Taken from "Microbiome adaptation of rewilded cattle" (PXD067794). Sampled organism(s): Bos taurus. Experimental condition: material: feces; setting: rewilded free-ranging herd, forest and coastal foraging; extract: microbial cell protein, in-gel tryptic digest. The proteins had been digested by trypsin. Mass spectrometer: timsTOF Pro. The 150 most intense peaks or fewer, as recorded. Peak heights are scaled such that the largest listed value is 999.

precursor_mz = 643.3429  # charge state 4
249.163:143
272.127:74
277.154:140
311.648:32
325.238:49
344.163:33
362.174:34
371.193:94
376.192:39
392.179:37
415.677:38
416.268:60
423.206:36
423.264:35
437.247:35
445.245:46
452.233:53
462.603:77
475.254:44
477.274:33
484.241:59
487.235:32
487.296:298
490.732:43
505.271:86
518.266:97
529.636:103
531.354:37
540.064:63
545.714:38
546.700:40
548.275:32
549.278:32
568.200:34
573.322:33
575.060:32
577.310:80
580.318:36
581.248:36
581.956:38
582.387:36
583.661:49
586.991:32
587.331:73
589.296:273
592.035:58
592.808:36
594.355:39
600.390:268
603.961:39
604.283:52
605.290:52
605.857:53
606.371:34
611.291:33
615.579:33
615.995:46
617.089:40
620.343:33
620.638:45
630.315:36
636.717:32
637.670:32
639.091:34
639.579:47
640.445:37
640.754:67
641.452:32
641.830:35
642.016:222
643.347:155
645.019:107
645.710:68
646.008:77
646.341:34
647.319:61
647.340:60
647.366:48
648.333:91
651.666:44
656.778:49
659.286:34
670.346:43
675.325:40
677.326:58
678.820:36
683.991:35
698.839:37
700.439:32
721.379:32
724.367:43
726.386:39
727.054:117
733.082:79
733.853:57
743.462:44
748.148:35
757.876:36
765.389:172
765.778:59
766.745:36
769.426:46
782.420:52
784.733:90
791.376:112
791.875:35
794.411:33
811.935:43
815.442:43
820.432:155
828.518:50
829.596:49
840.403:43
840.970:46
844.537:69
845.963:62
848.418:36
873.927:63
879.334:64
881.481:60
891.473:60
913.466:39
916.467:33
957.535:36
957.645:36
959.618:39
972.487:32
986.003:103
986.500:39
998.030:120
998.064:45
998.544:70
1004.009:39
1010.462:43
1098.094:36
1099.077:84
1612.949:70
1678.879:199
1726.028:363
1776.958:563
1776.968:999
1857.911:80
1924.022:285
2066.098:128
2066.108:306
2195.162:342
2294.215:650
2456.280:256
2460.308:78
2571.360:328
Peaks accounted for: 249.163 (a2), 272.127 (int EAA), 277.154 (b2), 371.193 (int VEAA), 392.179 (int YVE), 416.268 (y3), 477.274 (a4), 487.296 (y4), 505.271 (b4), 600.390 (y5), 639.091 (precursor-NH3^4), 643.347 (precursor^4), 647.340 (b6), 757.876 (b14^2), 794.411 (b7), 811.935 (y14^2), 891.473 (b8), 957.535 (y8), 986.003 (b18^2), 986.500 (b18^2+i), 998.030 (y18^2), 1098.094 (y20^2), 1776.958 (y16), 1857.911 (b17), 1924.022 (y17), 2066.098 (b19-H2O), 2066.108 (y19), 2195.162 (y20), 2294.215 (y21)
Best hit: LYVEAAFPGDSKHVVEDLIAQIR
Probability: 99%
Modifications: none
Calculated monoisotopic mass: 2569.3540 Da
Error: -4.5 ppm
Backbone bonds with an ion: 14 of 22
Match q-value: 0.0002
Protein match: Neprilysin (MME, E1BPL8)
Protein positions: 426-448
Observed mass: 2569.342 Da